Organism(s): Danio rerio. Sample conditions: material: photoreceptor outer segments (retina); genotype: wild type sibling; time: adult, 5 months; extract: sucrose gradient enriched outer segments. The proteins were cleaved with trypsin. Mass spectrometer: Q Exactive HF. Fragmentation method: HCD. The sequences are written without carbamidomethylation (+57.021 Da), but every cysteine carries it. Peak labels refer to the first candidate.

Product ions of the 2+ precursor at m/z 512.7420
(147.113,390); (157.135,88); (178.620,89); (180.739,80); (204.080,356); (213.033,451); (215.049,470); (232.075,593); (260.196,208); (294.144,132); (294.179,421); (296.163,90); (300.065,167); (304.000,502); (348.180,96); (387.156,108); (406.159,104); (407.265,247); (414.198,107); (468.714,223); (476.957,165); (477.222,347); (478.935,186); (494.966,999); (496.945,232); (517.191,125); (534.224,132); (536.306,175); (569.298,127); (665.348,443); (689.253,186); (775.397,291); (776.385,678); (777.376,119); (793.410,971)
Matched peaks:
  147.113 y1 +K
  260.196 y2 +I
  407.265 y3 +F
  536.306 y4 +E
  665.348 y5 +E
  793.410 y6 +Q
  477.222 y7^2 +C
  232.075 b2 +AC
  775.397 y6-H2O
  776.385 y6-NH3
  468.714 y7-NH3^2
  204.080 a2
  406.159 int. EEF
Putative peptide: ACQEEFIK
How sure: 99%
Chemical formula: C44H69N11O15S
Matched intensity: 50%
Bond coverage: 7 of 7
From protein: Fructose-bisphosphate aldolase (aldoaa, Q803Q7)
Location: 323-330
Measured neutral mass: 1023.469 Da
Residues the ladder does not order: none